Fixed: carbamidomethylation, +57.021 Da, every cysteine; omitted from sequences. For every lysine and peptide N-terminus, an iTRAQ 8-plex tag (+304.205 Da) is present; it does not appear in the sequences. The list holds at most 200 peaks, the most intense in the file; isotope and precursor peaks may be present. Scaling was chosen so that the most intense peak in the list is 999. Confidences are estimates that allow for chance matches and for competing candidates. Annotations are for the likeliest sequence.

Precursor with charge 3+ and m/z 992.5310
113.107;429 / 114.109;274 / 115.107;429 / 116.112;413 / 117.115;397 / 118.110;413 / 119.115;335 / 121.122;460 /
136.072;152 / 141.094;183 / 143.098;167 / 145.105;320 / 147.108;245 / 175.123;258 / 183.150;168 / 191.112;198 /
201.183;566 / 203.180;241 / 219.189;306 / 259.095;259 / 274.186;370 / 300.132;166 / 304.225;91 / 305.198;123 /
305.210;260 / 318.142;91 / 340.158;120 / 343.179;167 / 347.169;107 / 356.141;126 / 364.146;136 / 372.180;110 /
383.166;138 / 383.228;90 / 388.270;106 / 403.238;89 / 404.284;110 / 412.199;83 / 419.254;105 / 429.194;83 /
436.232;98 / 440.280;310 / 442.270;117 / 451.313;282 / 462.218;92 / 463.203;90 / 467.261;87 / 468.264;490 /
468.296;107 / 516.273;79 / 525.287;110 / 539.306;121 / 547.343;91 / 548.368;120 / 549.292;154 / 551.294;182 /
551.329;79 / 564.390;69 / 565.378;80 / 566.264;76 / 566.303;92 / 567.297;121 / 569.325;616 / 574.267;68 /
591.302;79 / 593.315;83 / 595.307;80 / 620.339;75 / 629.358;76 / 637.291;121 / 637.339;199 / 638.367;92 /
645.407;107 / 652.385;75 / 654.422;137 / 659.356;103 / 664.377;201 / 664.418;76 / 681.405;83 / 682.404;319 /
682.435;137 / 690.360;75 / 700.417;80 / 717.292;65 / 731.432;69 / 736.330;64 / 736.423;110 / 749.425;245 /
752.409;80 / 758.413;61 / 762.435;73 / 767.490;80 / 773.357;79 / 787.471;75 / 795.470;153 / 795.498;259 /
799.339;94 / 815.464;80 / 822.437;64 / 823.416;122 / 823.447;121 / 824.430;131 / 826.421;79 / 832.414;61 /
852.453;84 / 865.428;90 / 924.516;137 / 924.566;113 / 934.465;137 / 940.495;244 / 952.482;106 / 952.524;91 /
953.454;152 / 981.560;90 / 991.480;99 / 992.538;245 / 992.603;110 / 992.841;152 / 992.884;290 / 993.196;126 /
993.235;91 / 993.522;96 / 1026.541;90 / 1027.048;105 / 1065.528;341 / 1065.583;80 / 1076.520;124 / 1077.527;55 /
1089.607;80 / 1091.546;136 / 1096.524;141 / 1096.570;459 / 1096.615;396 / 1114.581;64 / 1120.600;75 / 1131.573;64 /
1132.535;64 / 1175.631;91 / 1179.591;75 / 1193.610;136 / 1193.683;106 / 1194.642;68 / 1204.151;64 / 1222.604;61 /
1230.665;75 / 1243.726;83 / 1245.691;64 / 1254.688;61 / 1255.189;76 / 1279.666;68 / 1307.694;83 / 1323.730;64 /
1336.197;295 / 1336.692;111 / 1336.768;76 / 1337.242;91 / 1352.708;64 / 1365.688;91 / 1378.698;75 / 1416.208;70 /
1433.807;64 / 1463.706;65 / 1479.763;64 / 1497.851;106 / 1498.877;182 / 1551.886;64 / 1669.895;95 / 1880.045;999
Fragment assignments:
| m/z | ion |
|---|---|
| 274.19 | y2 |
| 566.30 | y4 |
| 637.34 | y5 |
| 823.42 | y7 |
| 952.48 | y8 |
| 1497.85 | y10 |
| 749.43 | y10++ |
| 1669.90 | y12 |
| 1880.05 | y14 |
| 1026.54 | y16++ |
| 1204.15 | y19++ |
| 1254.69 | y20++ |
| 569.33 | b2 |
| 682.40 | b3 |
| 795.50 | b4 |
| 924.52 | b5 |
| 981.56 | b6 |
| 1096.57 | b7 |
| 1193.61 | b8 |
| 1120.60 | b15++ |
| 934.47 | y8-H2O |
| 1245.69 | y20-H2O++ |
| 1175.63 | b8-H2O |
| 440.28 | a1 |
| 654.42 | a3 |
| 767.49 | a4 |
| 992.54 | prec+++ |
| 364.15 | internal AYE |
| 305.21 | cleaved tag |
| 113.11 | reporter ion |
| 114.11 | reporter ion |
| 115.11 | reporter ion |
| 116.11 | reporter ion |
| 117.12 | reporter ion |
| 118.11 | reporter ion |
| 119.12 | reporter ion |
| 121.12 | reporter ion |
| 1027.05 | y16++ 13C |
| 1255.19 | y20++ 13C |
Candidate peptides: {"YTLIEGDPLGDKLESVAYEVR": 0.99}
Calculated monoisotopic mass: 2974.6113 Da
Matched intensity: 37%
Backbone bonds with an ion: 16 of 20
Order taken from the database: G10-D11, K12-L13, Y18-E19, V20-R21

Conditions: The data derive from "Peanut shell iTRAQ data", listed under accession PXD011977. The biological source of the sample is Arachis hypogaea. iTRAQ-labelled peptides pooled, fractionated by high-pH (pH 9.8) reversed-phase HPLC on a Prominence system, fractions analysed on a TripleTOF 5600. The sample: run type: fraction series; material: shell; extract: high-pH reversed-phase peptide fraction; itraq channels: mixed treatment conditions. Peptides were produced with trypsin as the protease. Source instrument: TripleTOF 5600.